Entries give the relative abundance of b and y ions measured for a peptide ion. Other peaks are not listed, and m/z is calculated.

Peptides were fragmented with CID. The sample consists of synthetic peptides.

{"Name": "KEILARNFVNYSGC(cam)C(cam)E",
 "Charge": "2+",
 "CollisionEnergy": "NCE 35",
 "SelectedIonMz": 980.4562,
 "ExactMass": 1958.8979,
 "mz": [308.091, 371.229, 468.122, 484.313, 525.143, 536.319, 555.350, 612.175, 703.285, 711.451, 718.388, 738.803, 746.899, 775.239, 795.345, 825.494, 826.914, 851.887, 889.281, 906.930, 916.409, 988.350, 1071.631, 1135.418, 1185.674, 1249.461, 1348.737, 1405.562, 1435.769, 1476.599, 1492.791, 1589.683, 1652.821, 1702.768, 1831.810],
 "int": [135, 34, 173, 37, 94, 32, 39, 326, 23, 106, 99, 59, 84, 247, 33, 161, 203, 135, 530, 999, 365, 28, 810, 61, 431, 63, 634, 110, 249, 159, 97, 90, 36, 69, 29],
 "label": ["y2", "b3", "y3", "b4", "y4", "b9^2", "b5", "y5", "y11^2", "b6", "b12^2", "y12^2", "b13^2", "y6", "y13^2", "b7", "b14^2", "y14^2", "y7", "b15^2", "y15^2", "y8", "b9", "y9", "b10", "y10", "b11", "y11", "b12", "y12", "b13", "y13", "b14", "y14", "y15"]}

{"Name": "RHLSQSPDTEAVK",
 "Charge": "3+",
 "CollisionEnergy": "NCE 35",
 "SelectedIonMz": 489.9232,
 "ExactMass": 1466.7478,
 "mz": [147.113, 159.113, 204.129, 246.181, 247.645, 274.158, 294.167, 311.675, 317.218, 331.671, 355.191, 380.198, 403.717, 407.251, 423.714, 446.261, 461.230, 487.743, 494.283, 531.259, 547.309, 576.276, 587.801, 611.794, 622.342, 656.331, 661.328, 662.336, 709.374, 759.388, 806.427, 846.420, 921.454, 974.479, 1022.501, 1061.511, 1151.544, 1174.595, 1222.581],
 "int": [53, 7, 29, 30, 161, 11, 296, 286, 50, 27, 615, 990, 36, 261, 373, 138, 99, 1, 71, 77, 178, 85, 348, 113, 243, 21, 118, 401, 343, 999, 6, 311, 8, 31, 1, 13, 1, 3, 2],
 "label": ["y1", "y3^2", "b3^2", "y2", "b4^2", "y5^2", "b2", "b5^2", "y3", "y6^2", "b6^2", "y7^2", "b7^2", "b3", "y8^2", "y4", "b8^2", "y9^2", "b4", "y10^2", "y5", "b10^2", "y11^2", "b11^2", "b5", "y12^2", "b12^2", "y6", "b6", "y7", "b7", "y8", "b8", "y9", "b9", "y10", "b10", "y11", "b11"]}

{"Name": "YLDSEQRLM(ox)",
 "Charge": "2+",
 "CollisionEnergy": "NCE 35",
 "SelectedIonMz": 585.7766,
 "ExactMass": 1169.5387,
 "mz": [166.053, 277.155, 279.137, 282.152, 346.673, 390.189, 392.182, 435.238, 446.712, 447.703, 479.214, 503.254, 504.245, 563.297, 608.256, 692.340, 736.315, 779.372, 892.416, 894.399, 1005.500, 1007.483],
 "int": [22, 259, 77, 2, 7, 9, 189, 197, 16, 40, 58, 42, 92, 361, 84, 151, 64, 300, 121, 999, 281, 33],
 "label": ["y1", "b2", "y2", "y4^2", "y5^2", "y6^2", "b3", "y3", "b7^2", "y7^2", "b4", "b8^2", "y8^2", "y4", "b5", "y5", "b6", "y6", "b7", "y7", "b8", "y8"]}

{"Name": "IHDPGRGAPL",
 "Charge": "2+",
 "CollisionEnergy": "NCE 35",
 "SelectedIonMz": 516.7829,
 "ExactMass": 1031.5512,
 "mz": [229.155, 251.150, 257.161, 300.192, 334.198, 338.680, 357.213, 366.177, 367.191, 391.711, 402.709, 451.236, 460.241, 463.230, 513.314, 520.251, 570.336, 667.389, 676.353, 733.374, 782.416, 804.411, 901.464, 919.474],
 "int": [118, 489, 1, 3, 2, 3, 5, 509, 77, 3, 48, 97, 530, 3, 1, 1, 18, 999, 13, 3, 669, 173, 9, 7],
 "label": ["y2", "b2", "y5^2", "y3", "y7^2", "b6^2", "y4", "b3", "b7^2", "y8^2", "b8^2", "b9^2", "y9^2", "b4", "y5", "b5", "y6", "y7", "b6", "b7", "y8", "b8", "b9", "y9"]}

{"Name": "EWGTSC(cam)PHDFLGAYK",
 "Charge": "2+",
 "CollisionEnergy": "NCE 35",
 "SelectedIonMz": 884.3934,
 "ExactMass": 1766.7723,
 "mz": [310.176, 316.129, 373.151, 381.213, 407.211, 438.235, 474.198, 475.740, 478.190, 524.267, 535.703, 551.319, 561.230, 604.282, 609.238, 647.798, 694.290, 698.322, 698.387, 721.261, 726.832, 729.809, 811.341, 813.414, 818.314, 819.872, 950.473, 955.373, 1047.526, 1070.400, 1207.556, 1217.468, 1294.589, 1330.552, 1387.574, 1395.636, 1452.658, 1458.611, 1621.674, 1638.737],
 "int": [84, 9, 8, 22, 2, 203, 13, 35, 2, 35, 12, 92, 18, 51, 8, 57, 11, 325, 325, 64, 481, 20, 69, 183, 12, 283, 85, 52, 999, 116, 244, 42, 223, 91, 21, 32, 84, 75, 54, 3],
 "label": ["y2", "b2", "b3", "y3", "y7^2", "y4", "b4", "y8^2", "b8^2", "y9^2", "b9^2", "y5", "b5", "y10^2", "b10^2", "y11^2", "b12^2", "y12^2", "y6", "b6", "y13^2", "b13^2", "b14^2", "y7", "b7", "y14^2", "y8", "b8", "y9", "b9", "y10", "b10", "y11", "b11", "b12", "y12", "y13", "b13", "b14", "y14"]}

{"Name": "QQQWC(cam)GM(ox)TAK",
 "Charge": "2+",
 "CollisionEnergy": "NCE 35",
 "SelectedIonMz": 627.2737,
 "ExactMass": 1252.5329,
 "mz": [218.150, 257.124, 262.131, 319.198, 342.146, 385.183, 435.186, 466.233, 499.215, 523.254, 563.244, 571.262, 683.285, 731.293, 788.314, 869.364, 935.350, 997.423, 1036.397, 1107.435, 1125.482],
 "int": [32, 75, 1, 146, 13, 51, 25, 63, 257, 868, 21, 138, 999, 24, 4, 796, 20, 239, 13, 25, 7],
 "label": ["y2", "b2", "y5^2", "y3", "y6^2", "b3", "y7^2", "y4", "y8^2", "y5", "y9^2", "b4", "y6", "b5", "b6", "y7", "b7", "y8", "b8", "b9", "y9"]}

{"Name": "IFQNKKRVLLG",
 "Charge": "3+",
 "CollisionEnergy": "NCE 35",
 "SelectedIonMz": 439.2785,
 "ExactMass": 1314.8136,
 "mz": [189.123, 261.160, 302.207, 316.182, 343.240, 380.229, 389.218, 407.287, 458.280, 464.309, 503.261, 507.814, 528.338, 557.377, 564.356, 601.872, 620.898, 631.356, 685.472, 813.567, 927.610, 1014.621],
 "int": [9, 50, 1, 1, 6, 4, 5, 11, 3, 36, 3, 17, 304, 8, 163, 999, 52, 1, 7, 2, 1, 1],
 "label": ["y2", "b2", "y3", "b5^2", "y6^2", "b6^2", "b3", "y7^2", "b7^2", "y8^2", "b4", "b8^2", "y9^2", "y5", "b9^2", "y10^2", "b10^2", "b5", "y6", "y7", "y8", "b8"]}

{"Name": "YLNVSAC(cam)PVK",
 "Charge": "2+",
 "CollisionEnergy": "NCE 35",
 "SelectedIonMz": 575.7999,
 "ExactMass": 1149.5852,
 "mz": [246.181, 277.155, 287.655, 331.171, 343.234, 391.198, 437.726, 490.266, 494.268, 503.265, 648.335, 661.334, 760.402, 808.366, 874.445, 905.419, 987.529, 1004.487],
 "int": [2, 254, 1, 2, 198, 239, 39, 355, 36, 183, 61, 999, 245, 85, 877, 3, 55, 135],
 "label": ["y2", "b2", "y5^2", "y6^2", "y3", "b3", "y8^2", "b4", "y9^2", "y4", "b6", "y6", "y7", "b7", "y8", "b8", "y9", "b9"]}

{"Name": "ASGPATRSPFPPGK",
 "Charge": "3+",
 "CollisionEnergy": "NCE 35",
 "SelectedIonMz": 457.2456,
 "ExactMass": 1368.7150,
 "mz": [147.113, 151.097, 159.076, 204.134, 216.098, 273.158, 301.187, 313.151, 321.172, 321.684, 364.688, 384.188, 398.240, 413.214, 443.251, 485.235, 486.749, 493.775, 529.293, 535.275, 545.308, 577.819, 606.330, 612.312, 641.337, 642.361, 649.846, 728.369, 729.393, 825.421, 885.494, 972.490],
 "int": [17, 2, 114, 7, 13, 9, 13, 14, 10, 83, 68, 22, 169, 66, 100, 13, 63, 99, 86, 16, 43, 489, 999, 76, 74, 49, 351, 17, 29, 4, 4, 2],
 "label": ["y1", "y3^2", "b2", "y2", "b3", "y5^2", "y3", "b4", "b7^2", "y6^2", "b8^2", "b5", "y4", "b9^2", "y8^2", "b6", "b10^2", "y9^2", "y10^2", "b11^2", "y5", "y11^2", "y12^2", "b13^2", "b7", "y6", "y13^2", "b8", "y7", "b9", "y8", "b10"]}